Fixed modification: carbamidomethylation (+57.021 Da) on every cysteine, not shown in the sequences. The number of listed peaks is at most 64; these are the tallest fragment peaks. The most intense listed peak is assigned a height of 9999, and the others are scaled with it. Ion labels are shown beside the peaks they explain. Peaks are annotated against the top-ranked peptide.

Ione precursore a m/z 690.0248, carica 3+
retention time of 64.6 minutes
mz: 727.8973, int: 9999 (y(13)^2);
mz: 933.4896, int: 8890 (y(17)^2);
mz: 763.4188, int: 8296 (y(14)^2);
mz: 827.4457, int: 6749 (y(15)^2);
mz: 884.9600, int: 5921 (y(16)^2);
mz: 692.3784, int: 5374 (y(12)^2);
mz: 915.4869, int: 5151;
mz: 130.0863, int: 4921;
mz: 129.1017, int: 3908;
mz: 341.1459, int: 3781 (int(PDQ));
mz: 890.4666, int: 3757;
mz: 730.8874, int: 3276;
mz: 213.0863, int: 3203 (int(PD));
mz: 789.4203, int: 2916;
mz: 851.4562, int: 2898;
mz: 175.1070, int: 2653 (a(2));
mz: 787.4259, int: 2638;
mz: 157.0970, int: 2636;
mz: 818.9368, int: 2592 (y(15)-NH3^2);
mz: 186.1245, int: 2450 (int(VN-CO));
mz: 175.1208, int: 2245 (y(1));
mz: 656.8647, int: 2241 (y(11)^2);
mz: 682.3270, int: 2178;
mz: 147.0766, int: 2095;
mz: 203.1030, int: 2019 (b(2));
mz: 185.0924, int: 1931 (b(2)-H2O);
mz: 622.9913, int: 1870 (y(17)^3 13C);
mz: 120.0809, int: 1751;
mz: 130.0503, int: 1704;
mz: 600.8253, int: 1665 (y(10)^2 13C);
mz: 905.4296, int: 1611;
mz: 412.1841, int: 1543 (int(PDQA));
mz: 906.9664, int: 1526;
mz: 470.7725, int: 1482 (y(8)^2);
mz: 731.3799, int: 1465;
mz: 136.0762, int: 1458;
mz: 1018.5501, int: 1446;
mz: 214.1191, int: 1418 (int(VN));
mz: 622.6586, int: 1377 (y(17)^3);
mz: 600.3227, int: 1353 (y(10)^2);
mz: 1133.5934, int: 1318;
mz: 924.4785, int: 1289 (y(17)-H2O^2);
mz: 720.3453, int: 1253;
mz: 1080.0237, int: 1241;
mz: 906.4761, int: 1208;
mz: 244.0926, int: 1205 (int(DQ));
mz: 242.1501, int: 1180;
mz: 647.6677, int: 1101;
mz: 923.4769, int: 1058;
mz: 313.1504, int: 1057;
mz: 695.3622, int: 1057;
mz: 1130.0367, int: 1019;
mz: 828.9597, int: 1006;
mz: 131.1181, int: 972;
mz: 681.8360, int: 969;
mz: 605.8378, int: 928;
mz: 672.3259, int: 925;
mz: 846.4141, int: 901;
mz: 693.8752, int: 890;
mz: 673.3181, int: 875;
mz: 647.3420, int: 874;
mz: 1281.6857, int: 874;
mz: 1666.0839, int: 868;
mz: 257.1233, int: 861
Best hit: TTPDQAAAIMQPLGEVNRR (prob. 0.99)
Modifications: none
Elemental formula: C86H146N28O29S
Calculated mass: 2067.0531 Da
Matched intensity: 54%
Backbone bonds with an ion: 10 of 18
Precursor neutral mass: 2067.053 Da

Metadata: Digestion protease: trypsin. Measurements were performed with Q Exactive HF as the instrument.